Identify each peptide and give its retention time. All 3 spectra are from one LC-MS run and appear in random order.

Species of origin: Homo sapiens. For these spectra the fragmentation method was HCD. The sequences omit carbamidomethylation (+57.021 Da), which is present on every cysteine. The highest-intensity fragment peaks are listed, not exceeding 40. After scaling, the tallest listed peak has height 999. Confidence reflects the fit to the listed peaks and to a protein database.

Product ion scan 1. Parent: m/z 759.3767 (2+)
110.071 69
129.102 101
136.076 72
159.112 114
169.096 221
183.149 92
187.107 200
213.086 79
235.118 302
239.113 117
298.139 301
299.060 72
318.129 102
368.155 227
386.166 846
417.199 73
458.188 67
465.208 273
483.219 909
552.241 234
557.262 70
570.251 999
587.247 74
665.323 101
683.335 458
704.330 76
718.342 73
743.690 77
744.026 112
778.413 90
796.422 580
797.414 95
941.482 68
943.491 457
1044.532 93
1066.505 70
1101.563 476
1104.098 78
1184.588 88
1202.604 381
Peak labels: imm(H) at 110.071, a2 at 159.112, b2-H2O at 169.096, b2 at 187.107, internal PH at 235.118, internal HT at 239.113, b3-H2O at 298.139, internal SET at 318.129, y3-H2O at 368.155, y3 at 386.166, b4 at 417.199, y4-H2O at 465.208, y4 at 483.219, y5-H2O at 552.241, b6-H2O at 557.262, y5 at 570.251, y6-H2O at 665.323, y6 at 683.335, b7-H2O at 704.330, y7-H2O at 778.413, y7 at 796.422, y8 at 943.491, y9 at 1044.532, y10 at 1101.563, y11-H2O at 1184.588, y11 at 1202.604
ID: VSETGTFLISPHTE
Posterior probability: 0.99
RT: 44.6 min

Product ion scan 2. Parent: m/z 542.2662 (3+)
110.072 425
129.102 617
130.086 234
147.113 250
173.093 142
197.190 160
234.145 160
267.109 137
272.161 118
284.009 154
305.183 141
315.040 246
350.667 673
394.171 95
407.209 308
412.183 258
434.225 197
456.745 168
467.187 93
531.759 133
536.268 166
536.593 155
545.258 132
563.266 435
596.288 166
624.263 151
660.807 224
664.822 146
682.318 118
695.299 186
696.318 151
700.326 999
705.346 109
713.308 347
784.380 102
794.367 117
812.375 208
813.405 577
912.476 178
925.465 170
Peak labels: imm(H) at 110.072, y1-H2O at 129.102, y1-NH3 at 130.086, y1 at 147.113, internal TA at 173.093, y2 at 234.145, internal HE at 267.109, internal TAV at 272.161, y3 at 305.183, y6 2+ at 350.667, b4-H2O at 394.171, y7 2+ at 407.209, b4 at 412.183, y4 at 434.225, y8 2+ at 456.745, internal HEEA at 467.187, b10 2+ at 531.759, prec-H2O 3+ at 536.268, prec-NH3 3+ at 536.593, y5-H2O at 545.258, y5 at 563.266, b11 2+ at 596.288, b6-H2O at 624.263, b12 2+ at 660.807, y12 2+ at 664.822, y6-H2O at 682.318, b7-H2O at 695.299, b13 2+ at 696.318, y6 at 700.326, b7 at 713.308, a8 at 784.380, b8-H2O at 794.367, b8 at 812.375, y7 at 813.405, y8 at 912.476, b9 at 925.465
ID: (pyro)-QGKDETAVLHEEASK
Posterior probability: 0.99
RT: 32.6 min

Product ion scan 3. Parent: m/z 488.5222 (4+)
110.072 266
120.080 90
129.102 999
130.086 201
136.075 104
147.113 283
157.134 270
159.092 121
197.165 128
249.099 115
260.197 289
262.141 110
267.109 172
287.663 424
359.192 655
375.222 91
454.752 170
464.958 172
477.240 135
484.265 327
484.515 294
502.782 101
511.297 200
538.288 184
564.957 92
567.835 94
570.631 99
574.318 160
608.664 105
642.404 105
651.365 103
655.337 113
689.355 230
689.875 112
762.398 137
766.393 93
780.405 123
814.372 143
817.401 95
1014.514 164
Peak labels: imm(H) at 110.072, y1-H2O at 129.102, y1-NH3 at 130.086, y1 at 147.113, imm(W) at 159.092, internal HE-H2O at 249.099, y2 at 262.141, internal HE at 267.109, y5 2+ at 287.663, y3 at 359.192, b7 2+ at 454.752, prec-NH3 4+ at 484.265, prec-NH3 4+ M+1 at 484.515, b8-NH3 2+ at 502.782, b8 2+ at 511.297, b9 2+ at 567.835, y14 3+ at 570.631, y5 at 574.318, b5 at 642.404, y11 2+ at 655.337, y6 at 689.355, y13 2+ at 762.398, y7 at 817.401
ID: KLWTIHELLQDSKPDK
Posterior probability: 0.99
RT: 46.6 min